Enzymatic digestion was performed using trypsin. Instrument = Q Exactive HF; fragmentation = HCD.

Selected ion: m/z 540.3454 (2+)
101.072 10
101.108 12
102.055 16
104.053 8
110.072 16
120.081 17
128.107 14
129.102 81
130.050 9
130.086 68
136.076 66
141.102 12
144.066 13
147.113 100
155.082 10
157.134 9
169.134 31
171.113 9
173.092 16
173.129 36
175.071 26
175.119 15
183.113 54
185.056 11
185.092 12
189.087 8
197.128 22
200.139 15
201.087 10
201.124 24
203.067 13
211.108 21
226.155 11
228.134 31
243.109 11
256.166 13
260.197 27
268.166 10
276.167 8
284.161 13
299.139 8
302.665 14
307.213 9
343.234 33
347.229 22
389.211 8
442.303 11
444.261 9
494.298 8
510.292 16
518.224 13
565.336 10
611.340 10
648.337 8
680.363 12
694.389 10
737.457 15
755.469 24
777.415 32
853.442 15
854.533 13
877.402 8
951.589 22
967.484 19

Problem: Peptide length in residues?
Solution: Residues: 10.

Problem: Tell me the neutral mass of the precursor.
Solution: M = (m/z − 1.00728) × 2 = 1078.676 Da.

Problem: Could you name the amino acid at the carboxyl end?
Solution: K, lysine.

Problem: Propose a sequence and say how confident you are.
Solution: KPVAIEVPVK [firm, 99%]

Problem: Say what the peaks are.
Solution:
| m/z | ion |
|---|---|
| 147.113 | y1 |
| 343.234 | y3 |
| 442.303 | y4 |
| 755.469 | y7 |
| 854.533 | y8 |
| 951.589 | y9 |
| 226.155 | b2 |
| 737.457 | b7 |
| 129.102 | y1-H2O |
| 130.086 | y1-NH3 |
| 307.213 | b3-H2O |
| 101.108 | a1 |
| 268.166 | int. PVA |
| 510.292 | int. PVAIE |
| 102.055 | imm. E |

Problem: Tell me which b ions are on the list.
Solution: b2 and b7.

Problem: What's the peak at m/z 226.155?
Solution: The peak at m/z 226.155 comes from b2, that is, the first 2 residues (KP), charge 1+.

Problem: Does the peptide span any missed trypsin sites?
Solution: It has none.

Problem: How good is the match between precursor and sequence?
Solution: Error +1.1 ppm vs. calculated m/z 540.3448.